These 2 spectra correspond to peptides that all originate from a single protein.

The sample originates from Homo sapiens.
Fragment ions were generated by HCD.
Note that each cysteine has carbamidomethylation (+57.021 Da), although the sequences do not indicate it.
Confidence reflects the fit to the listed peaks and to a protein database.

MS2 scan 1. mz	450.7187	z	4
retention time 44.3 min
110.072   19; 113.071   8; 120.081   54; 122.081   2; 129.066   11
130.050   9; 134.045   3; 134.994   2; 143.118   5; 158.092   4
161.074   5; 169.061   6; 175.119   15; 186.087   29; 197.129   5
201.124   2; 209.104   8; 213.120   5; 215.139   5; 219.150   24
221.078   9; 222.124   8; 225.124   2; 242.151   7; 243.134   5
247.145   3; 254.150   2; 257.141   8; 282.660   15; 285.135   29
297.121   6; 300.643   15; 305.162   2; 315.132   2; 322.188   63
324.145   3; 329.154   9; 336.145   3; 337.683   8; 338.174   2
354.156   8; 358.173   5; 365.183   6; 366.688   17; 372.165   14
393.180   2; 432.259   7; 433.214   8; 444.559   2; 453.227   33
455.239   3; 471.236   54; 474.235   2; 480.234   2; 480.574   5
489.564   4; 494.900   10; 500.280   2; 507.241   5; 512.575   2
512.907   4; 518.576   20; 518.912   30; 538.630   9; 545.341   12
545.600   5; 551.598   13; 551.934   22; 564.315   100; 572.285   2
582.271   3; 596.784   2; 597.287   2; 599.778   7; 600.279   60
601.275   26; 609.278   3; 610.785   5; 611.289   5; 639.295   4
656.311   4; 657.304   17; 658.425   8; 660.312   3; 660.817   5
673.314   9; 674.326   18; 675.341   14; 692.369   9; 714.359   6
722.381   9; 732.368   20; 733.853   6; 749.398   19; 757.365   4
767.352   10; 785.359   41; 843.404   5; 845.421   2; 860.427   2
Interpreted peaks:
- imm(F), 120.08
- y13(3+) 13C, 518.91
- a2, 219.15
- y14(3+) 13C, 551.93
- y13(3+), 518.58
- imm(H), 110.07
- y14(3+), 551.60
- y12(3+), 494.90
- y2, 221.08
- y11(2+), 673.31
- y10(2+), 599.78
- b12(2+), 733.85
- b2, 247.15
- y1, 134.05
- b4, 455.24
Proposed peptide: FVAHFYLEHNAHLSD (99%)

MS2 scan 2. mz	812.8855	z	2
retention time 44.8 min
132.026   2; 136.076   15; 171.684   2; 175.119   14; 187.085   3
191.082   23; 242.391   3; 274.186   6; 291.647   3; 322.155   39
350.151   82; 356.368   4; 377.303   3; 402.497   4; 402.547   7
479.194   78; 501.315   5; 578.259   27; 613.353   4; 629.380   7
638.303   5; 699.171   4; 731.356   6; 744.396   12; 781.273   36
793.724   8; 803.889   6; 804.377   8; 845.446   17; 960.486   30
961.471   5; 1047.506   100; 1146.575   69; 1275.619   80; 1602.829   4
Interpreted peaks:
- y9, 1047.51
- b2, 350.15
- y11, 1275.62
- b3, 479.19
- y10, 1146.58
- a2, 322.16
- y8, 960.49
- b4, 578.26
- y7, 845.45
- imm(Y), 136.08
- y1, 175.12
- y6, 744.40
- parent-17(2+), 804.38
- y5, 629.38
- y2, 274.19
- parent-18(2+), 803.89
- y12(2+), 731.36
- y11(2+), 638.30
- y4, 501.32
Proposed peptide: YWEVSDTDQNLVR (99%)

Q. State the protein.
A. PiggyBac transposable element-derived protein 1 (PGBD1, Q96JS3).

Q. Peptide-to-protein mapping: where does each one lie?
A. YWEVSDTDQNLVR (478-490), FVAHFYLEHNAHLSD (795-809).

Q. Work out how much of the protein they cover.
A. The covered part amounts to 28 of 809 residues (3%).